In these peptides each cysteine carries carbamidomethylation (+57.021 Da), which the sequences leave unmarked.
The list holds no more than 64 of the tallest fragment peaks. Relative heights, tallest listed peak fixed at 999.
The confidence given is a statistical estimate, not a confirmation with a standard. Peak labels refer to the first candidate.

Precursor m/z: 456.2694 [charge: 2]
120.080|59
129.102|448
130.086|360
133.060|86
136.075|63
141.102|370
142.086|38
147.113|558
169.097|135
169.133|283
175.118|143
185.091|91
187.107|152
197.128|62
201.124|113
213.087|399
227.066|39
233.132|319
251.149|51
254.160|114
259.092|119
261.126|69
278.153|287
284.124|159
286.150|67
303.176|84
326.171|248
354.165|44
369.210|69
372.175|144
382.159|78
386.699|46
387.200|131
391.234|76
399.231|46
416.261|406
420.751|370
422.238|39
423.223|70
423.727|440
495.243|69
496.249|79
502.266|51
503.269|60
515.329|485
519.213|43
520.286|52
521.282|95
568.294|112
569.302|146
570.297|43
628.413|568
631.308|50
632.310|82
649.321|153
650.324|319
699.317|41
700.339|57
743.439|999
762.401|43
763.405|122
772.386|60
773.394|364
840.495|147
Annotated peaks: y1 (175.118) | y2 (303.176) | y3 (416.261) | y4 (515.329) | y5 (628.413) | y6 (743.439) | y7 (840.495) | y7^2 (420.751) | b2 (169.097) | b3 (284.124) | y2-17 (286.150) | y3-17 (399.231) | a2 (141.102) | int(PDL) (326.171)
Possible identities:
* APDLVLQR 99%
PTMs: none
Chemical formula: C40H70N12O12
Calculated mass: 910.5236 Da
Precursor mass error: +0.7 ppm
Cleavages seen: 7 of 7
From protein: von Willebrand factor (VWF, P04275)
Location: 1661-1668
Measured neutral mass: 910.524 Da
Peptide ends: one end was not made by the enzyme
Residues the ladder does not order: none

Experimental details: Sample: Homo sapiens. Recorded for this sample: material: L-PRF conditioned medium; extract: conditioned medium, 3 kDa ultrafiltration. enzyme=trypsin. The mass spectrometer used was LTQ Orbitrap Elite, with HCD as the fragmentation method.